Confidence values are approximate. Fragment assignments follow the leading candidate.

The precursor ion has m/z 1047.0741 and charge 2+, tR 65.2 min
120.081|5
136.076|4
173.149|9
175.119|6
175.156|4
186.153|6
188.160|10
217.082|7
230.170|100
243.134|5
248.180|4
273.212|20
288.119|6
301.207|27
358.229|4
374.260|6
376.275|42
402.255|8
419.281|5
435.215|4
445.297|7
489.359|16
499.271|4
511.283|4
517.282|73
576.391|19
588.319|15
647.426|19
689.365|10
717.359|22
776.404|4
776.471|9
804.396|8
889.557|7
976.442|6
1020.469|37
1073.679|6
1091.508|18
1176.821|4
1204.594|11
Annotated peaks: 376.275 is y1, 489.359 is y2, 576.391 is y3, 647.426 is y4, 776.471 is y5, 889.557 is y6, 1073.679 is y8, 301.207 is b1, 402.255 is b2, 517.282 is b3, 588.319 is b4, 717.359 is b5, 804.396 is b6, 1020.469 is b8, 1091.508 is b9, 1204.594 is b10, 499.271 is b3-H2O, 273.212 is a1, 374.260 is a2, 689.365 is a5, 217.082 is internal TD, 243.134 is internal LE, 288.119 is internal TDA, 230.170 is cleaved tag
Suggested sequence: (tmt)-ATDAESTDAILEASLK(tmt) 99%
Calculated mass: 2092.1305 Da | Mass error: +1.5 ppm | Explained intensity: 85% | Cleavages seen: 14 of 15 | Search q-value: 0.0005 | Protein match: Pyruvate kinase (KIW84_011328, A0A9D4YNY4) | Species: Pisum sativum | Order not fixed by the main ion series: T7-D8

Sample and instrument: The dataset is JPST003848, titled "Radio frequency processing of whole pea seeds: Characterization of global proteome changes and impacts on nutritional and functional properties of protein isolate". Sample from Lathyrus oleraceus subsp. oleraceus. Recorded for this sample: material: seed protein isolate. Proteolysis: trypsin. The mass spectrometer used was Q Exactive, with HCD as the fragmentation method.